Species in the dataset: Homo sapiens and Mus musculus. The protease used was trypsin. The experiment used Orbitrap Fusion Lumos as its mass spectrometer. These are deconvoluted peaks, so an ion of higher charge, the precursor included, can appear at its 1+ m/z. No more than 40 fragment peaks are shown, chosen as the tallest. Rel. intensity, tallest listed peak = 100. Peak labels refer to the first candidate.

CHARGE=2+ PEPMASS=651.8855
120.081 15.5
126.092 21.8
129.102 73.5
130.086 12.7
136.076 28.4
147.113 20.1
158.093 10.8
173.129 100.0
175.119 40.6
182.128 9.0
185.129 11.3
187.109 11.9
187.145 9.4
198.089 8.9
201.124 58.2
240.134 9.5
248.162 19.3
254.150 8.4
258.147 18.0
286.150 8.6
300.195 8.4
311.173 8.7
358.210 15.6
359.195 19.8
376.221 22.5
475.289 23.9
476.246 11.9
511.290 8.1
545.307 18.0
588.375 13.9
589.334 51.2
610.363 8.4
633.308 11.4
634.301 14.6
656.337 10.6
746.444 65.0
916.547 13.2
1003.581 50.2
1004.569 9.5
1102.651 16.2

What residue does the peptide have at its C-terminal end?
Lysine [K].

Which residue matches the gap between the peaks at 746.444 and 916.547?
Here the gap is 170.103, a match for lysine (K) with acetylation with its residue mass of 170.106.

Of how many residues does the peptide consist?
Peptide length = 12 residues.

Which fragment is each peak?
173.129: a2
129.102: y1-H2O
746.444: y7
201.124: b2
1003.581: y9
475.289: y4
376.221: y3
126.092: imm(K(ac)-NH3)
147.113: y1
359.195: y3-NH3
248.162: y2
258.147: SK[Acetyl] internal
1102.651: y10
358.210: y3-H2O
588.375: y5
916.547: y8
130.086: y1-NH3
187.109: VS internal
240.134: SK[Acetyl]-H2O internal
300.195: b3

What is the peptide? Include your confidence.
SLVSK[Acetyl]GTLVQTK
Posterior probability: 0.90
Other contenders: none in contention

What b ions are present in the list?
b2 and b3.

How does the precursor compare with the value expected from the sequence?
Theoretical m/z = 651.8850, thus error = +0.8 ppm.

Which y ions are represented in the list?
y1, y2, y3, y4, y5, y7, y8, y9 and y10.